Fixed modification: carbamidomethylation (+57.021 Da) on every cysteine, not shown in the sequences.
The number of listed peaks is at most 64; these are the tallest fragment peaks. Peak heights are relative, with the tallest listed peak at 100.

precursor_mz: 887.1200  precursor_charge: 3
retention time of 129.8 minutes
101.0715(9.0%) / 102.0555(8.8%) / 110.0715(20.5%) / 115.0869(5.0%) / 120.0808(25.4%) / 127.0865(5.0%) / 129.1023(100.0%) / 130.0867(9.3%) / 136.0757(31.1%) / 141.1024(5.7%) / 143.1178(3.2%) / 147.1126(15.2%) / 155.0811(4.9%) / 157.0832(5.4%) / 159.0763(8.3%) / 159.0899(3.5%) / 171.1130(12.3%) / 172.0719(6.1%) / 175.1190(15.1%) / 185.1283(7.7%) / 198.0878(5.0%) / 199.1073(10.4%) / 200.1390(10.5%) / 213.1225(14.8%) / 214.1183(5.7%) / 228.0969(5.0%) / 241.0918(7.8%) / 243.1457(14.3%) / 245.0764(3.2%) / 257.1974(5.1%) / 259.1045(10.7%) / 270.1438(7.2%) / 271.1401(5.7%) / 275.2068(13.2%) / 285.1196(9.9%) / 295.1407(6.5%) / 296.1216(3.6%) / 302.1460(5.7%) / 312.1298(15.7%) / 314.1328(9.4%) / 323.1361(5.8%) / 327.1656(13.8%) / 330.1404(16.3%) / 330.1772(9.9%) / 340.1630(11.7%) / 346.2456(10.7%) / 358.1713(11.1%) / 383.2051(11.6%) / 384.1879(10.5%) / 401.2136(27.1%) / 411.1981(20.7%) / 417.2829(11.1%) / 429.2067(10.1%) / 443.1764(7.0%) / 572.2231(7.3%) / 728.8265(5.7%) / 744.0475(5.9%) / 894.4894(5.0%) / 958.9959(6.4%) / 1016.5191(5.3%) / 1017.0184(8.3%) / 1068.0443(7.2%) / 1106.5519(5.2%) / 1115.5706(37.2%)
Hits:
  ASGGGVPTDEEQATGLEREIMLAAKK selected as M+1	strong, 90%
PTMs: none | Theoretical neutral mass: 2657.3330 Da | Cleavages seen: 10 of 25 | Protein: Cytochrome c oxidase subunit 5B, mitochondrial (COX5B, P10606) | Residues: 32-57 | Residues whose order the peaks leave open: A1-S2, P7-T8, E11-L22
Interpreted peaks:
129.1023  y1-H2O
1115.5706  y20++
401.2136  a6
411.1981  b6-H2O
330.1404  b5
312.1298  b5-H2O
147.1126  y1
275.2068  y2
358.1713  int(QATG)
417.2829  y4
259.1045  int(SGGG)
346.2456  y3
429.2067  b6
314.1328  int(PTD)
130.0867  y1-NH3
101.0715  immonium Q
102.0555  immonium E
159.0763  b2
1017.0184  y18++ iso1
572.2231  int(PTDEE)
443.1764  int(PTDE)
958.9959  y17++
172.0719  int(GGG)
214.1183  int(GGV)
271.1401  int(GGGV)
302.1460  a5
1016.5191  y18++
257.1974  y2-H2O
198.0878  b3-H2O
894.4894  y16++
296.1216  int(PTD-H2O)

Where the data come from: The sample comes from Homo sapiens. The sample: material: peripheral blood mononuclear cells; treatment: inflammatory stimulation; extract: nuclear proteins; method: Q Exactive LC-MS/MS. Spectra were acquired by HCD fragmentation.